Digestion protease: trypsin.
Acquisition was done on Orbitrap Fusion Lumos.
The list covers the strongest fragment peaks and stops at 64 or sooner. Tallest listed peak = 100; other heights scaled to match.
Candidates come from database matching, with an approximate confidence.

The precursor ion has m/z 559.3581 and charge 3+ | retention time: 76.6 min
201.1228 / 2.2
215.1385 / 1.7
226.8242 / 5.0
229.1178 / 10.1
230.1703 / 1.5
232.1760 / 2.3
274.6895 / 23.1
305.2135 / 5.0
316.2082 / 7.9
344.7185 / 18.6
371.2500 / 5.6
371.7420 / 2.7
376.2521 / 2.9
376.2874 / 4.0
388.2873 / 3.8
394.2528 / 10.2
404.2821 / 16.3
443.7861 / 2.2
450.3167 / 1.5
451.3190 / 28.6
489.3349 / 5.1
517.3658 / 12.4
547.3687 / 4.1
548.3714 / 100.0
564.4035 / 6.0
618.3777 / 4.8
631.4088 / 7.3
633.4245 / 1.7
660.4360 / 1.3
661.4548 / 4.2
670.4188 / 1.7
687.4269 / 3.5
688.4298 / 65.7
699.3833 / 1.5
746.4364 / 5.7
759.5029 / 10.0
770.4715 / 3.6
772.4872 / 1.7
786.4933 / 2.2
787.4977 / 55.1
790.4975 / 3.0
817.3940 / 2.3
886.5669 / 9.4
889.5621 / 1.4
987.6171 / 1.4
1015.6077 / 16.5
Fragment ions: 451.3190 (y_1+ +K[+304.2071]), 548.3714 (y_2+ +P), 274.6895 (y_2++), 661.4548 (y_3+ +L), 790.4975 (y_4+ +E), 889.5621 (y_5+ +V), 404.2821 (b_1+ +[+304.2071]-V), 517.3658 (b_2+ +I), 631.4088 (b_3+ +N), 688.4298 (b_4+ +G), 787.4977 (b_5+ +V), 886.5669 (b_6+ +V), 1015.6077 (b_7+ +E), 772.4872 (y_4-H2O+), 670.4188 (b_4-H2O+), 770.4715 (b_5-NH3+), 376.2874 (a_1+), 660.4360 (a_4+), 759.5029 (a_5+), 987.6171 (a_7+), 201.1228 (int VE-CO), 229.1178 (int VE), 305.2135 (whole tag)
Putative IDs:
* [+304.2071]-VINGVVELPK[+304.2071] | 0.99
Modified residues: a TMTpro tag on the N-terminus and a TMTpro tag on K10; Error: -0.3 ppm; Intensity explained: 79%; Backbone bonds with an ion: 9 of 9; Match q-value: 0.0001; Order taken from the database: none